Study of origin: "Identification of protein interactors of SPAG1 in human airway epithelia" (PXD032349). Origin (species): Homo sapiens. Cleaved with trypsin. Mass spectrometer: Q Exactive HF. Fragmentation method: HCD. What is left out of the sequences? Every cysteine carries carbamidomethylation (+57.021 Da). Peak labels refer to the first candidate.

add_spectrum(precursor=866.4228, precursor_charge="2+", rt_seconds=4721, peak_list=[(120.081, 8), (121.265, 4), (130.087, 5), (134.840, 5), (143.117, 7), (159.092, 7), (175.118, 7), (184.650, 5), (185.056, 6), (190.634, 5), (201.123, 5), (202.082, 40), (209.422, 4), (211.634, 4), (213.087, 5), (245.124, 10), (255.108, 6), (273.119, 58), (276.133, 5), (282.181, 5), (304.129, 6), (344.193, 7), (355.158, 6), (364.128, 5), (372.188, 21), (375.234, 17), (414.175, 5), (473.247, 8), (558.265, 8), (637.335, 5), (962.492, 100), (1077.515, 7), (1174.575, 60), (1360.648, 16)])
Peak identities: 120.081 -> immonium F | 159.092 -> immonium W | 175.118 -> y1 | 185.056 -> b2-NH3 | 201.123 -> int(SL) | 202.082 -> b2 | 213.087 -> int(PD) | 245.124 -> a3 | 255.108 -> b3-H2O | 273.119 -> b3 | 344.193 -> a4 | 355.158 -> b4-NH3 | 372.188 -> b4 | 375.234 -> y3 | 558.265 -> b5 | 637.335 -> y5 | 962.492 -> y8 | 1077.515 -> y9 | 1174.575 -> y10 | 1360.648 -> y11
Peptide: NSAVWPDPEVFDSLR
Probability correct: 0.99
Mods: none
Chemical formula: C78H114N20O25
Calculated monoisotopic mass: 1730.8264 Da
Precursor error: +2.7 ppm
Matched intensity: 85%
Cleavages seen: 9 of 14
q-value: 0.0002
Protein: Cytochrome P450 4B1 (CYP4B1, P13584)
Residues: 415-429
Taxon: Homo sapiens